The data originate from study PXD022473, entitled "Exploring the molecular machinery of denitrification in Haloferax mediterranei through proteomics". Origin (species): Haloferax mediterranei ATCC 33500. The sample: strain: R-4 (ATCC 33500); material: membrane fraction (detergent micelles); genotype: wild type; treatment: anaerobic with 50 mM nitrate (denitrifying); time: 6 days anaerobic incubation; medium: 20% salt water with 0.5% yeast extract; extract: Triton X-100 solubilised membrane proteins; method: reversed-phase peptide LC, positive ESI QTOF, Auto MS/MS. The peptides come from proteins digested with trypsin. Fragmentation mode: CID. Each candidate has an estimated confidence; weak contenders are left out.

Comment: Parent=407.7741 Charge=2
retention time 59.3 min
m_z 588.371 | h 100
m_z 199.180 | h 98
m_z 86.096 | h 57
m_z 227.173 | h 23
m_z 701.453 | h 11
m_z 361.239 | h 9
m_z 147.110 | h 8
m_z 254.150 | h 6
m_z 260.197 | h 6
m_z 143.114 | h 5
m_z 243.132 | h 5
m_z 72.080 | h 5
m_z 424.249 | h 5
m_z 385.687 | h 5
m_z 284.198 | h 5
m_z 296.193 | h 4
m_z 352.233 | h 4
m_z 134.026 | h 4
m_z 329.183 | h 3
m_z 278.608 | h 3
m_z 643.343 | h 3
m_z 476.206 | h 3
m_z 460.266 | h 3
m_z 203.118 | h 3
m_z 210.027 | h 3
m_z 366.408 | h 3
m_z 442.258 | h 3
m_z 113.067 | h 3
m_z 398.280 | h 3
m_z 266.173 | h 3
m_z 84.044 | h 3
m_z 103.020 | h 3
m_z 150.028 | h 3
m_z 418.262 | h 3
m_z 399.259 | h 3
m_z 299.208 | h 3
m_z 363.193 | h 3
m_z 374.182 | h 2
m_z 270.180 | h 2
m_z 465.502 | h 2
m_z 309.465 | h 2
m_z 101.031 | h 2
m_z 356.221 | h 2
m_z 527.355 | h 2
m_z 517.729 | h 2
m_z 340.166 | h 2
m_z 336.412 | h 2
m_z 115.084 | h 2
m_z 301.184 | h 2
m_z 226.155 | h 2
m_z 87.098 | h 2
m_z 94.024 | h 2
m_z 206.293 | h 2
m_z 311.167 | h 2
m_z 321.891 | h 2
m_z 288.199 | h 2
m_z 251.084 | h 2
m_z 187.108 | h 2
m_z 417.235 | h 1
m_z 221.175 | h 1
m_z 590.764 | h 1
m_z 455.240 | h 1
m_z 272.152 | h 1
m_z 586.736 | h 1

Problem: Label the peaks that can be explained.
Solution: imm L/I (86.096) | imm L/I isotope (87.098) | a2+ (199.180) | b2+ (227.173) | y2+ (260.197) | b3+ (284.198) | int GIGT (329.183) | y3+ (361.239) | precursor-NH3++ (399.259) | y4+ (418.262) | y6+ (588.371) | y7+ (701.453)

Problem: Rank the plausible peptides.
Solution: LIGIGTLK
Confidence: very strong, 98%
Could also be: nothing close

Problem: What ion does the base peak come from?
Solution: What appears at m/z 588.371 is y6+, namely the last 6 residues (GIGTLK), charge 1+.

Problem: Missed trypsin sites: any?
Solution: Zero missed sites.

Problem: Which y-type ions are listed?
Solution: y2, y3, y4, y6 and y7.